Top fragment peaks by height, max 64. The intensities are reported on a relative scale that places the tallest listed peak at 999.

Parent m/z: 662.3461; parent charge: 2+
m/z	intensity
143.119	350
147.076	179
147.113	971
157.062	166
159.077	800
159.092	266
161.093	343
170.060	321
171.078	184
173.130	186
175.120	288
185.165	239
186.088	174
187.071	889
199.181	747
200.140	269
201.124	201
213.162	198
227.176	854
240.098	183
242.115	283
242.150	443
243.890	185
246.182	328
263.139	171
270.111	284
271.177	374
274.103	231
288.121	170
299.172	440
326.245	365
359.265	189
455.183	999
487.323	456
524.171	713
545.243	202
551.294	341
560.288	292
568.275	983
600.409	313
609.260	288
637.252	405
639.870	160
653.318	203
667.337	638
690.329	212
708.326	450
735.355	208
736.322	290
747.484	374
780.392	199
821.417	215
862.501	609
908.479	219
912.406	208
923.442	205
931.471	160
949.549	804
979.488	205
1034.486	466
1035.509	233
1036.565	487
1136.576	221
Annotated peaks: y1 147.113, y2 246.182, y3 359.265, y4 487.323, y5 600.409, y6 747.484, y7 862.501, y8 949.549, y9 1036.565, b2 187.071, b3 288.121, b3-18 270.111, a2 159.077
Top hit: DATSSN[Deamidated]FIQIVK
P(correct): 99%
Mods: deamidation on N6
Calculated mass: 1322.6718 Da
Precursor error: +4.4 ppm
Explained intensity: 29%
Cleavages seen: 10 of 11
Observed mass: 1322.678 Da
Stretches of unproven order: D1-A2

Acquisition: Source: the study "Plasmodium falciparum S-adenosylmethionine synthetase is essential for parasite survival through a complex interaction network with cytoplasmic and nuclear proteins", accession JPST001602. Conditions of this sample: organism: Plasmodium falciparum; strain: NF54; extract: streptavidin pull-down of biotinylated proteins; method: nanoLC-MS/MS Orbitrap Exploris 480 DDA positive mode. Proteins were cut into peptides with trypsin. The spectra were recorded with HCD fragmentation.